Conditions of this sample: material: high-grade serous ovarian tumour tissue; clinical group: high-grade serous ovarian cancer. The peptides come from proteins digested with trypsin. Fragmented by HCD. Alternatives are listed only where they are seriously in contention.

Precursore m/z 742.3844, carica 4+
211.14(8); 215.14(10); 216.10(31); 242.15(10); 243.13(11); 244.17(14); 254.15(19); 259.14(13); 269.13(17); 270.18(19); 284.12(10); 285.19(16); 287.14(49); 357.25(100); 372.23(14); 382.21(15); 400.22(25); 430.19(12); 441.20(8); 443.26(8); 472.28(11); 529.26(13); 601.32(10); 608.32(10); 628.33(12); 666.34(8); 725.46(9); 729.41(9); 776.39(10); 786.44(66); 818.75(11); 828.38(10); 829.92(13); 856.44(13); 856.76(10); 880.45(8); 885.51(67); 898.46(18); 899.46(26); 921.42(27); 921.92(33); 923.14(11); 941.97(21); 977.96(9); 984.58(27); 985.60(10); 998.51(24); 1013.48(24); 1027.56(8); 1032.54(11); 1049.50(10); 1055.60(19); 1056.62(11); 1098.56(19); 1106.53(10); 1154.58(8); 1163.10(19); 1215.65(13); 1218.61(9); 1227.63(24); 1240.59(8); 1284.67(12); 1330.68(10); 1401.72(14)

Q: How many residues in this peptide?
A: Length: 29 residues.

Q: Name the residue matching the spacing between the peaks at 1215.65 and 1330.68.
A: With a residue mass of 115.03, aspartate (D) matches the gap of 115.03.

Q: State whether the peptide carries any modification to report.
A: Yes, record carbamidomethylation on C19.

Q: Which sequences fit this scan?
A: ISAGAIEESILSHGTVADC(cam)AVVGKEDPLK
Match probability: 99%

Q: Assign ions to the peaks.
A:
- 357.25: y3
- 885.51: y8
- 786.44: y7
- 287.14: SAGA internal
- 216.10: SAG internal
- 984.58: y9
- 400.22: b5
- 1227.63: y23^2+
- 998.51: y19^2+
- 941.97: y18^2+
- 1098.56: y21^2+
- 270.18: AVV internal
- 1163.10: y22^2+
- 254.15: b3-H2O
- 1055.60: y10
- 898.46: y17^2+
- 285.19: VGK internal
- 382.21: b5-H2O
- 244.17: a3
- 1401.72: y13
- 372.23: a5
- 856.44: y24^3+
- 829.92: y16^2+
- 1215.65: y11
- 430.19: GKED internal
- 818.75: y23^3+
- 472.28: y4
- 243.13: IE internal
- 242.15: GAI internal
- 601.32: y5
- 608.32: y11^2+
- 1330.68: y12
- 215.14: IE-CO internal
- 1218.61: y23-H2O^2+
- 729.41: y6
- 211.14: PL internal
- 443.26: y8^2+
- 1154.58: y22-NH3^2+

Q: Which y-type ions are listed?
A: y3, y4, y5, y6, y7, y8, y9, y10, y11, y12, y13, y16, y17, y18, y19, y21, y22, y23 and y24.

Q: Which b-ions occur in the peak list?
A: b5.